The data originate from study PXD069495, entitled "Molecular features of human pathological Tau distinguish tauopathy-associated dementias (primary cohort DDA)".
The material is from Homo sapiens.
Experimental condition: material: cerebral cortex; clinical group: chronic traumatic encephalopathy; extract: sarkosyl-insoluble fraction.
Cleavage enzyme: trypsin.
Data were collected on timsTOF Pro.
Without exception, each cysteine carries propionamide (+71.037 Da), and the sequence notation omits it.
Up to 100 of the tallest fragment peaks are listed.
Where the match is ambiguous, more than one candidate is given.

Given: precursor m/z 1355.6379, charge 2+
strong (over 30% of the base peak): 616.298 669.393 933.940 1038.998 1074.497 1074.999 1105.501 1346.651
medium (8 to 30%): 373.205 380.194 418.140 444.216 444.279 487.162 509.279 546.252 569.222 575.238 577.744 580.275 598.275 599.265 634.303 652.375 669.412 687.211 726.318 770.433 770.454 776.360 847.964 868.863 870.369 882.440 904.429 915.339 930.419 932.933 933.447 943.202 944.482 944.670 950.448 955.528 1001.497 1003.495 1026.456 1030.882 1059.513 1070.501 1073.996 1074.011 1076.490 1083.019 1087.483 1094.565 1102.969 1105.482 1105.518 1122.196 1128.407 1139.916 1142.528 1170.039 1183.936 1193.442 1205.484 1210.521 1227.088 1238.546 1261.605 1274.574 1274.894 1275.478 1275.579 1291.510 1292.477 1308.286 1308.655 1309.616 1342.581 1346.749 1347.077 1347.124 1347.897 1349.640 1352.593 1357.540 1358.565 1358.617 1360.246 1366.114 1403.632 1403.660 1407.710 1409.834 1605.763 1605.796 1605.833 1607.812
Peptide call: TASISSSPSEGTPTVGSYGCTPQSLPK
Match confidence: 0.90
Formula: C114H184N30O44S | Calculated mass: 2709.2803 Da | Precursor mass error: -7.0 ppm | Cleavages seen: 10 of 26 | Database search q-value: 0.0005 | Protein: La-related protein 1 (LARP1, Q6PKG0) | Protein positions: 845-871 | Order not shown by the fragments: T1-I4, P8-E10, G11-T12, P13-T14, V15-Y18, P22-Q23, S24-K27
Identified fragments:
- 444.279: y4
- 669.393: y6
- 770.433: y7
- 944.482: y8
- 1001.497: y9
- 1407.710: y13
- 1605.796: y15
- 882.440: y17^2
- 1038.998: y20^2
- 373.205: b4
- 634.303: b7
- 1105.501: b12
- 652.375: y6-NH3
- 1073.996: y21-NH3^2
- 616.298: b7-H2O
- 1087.483: b12-H2O
- 1346.651: precursor-H2O^2
- 1347.124: precursor-NH3^2
- 1074.497: y21-NH3^2 13C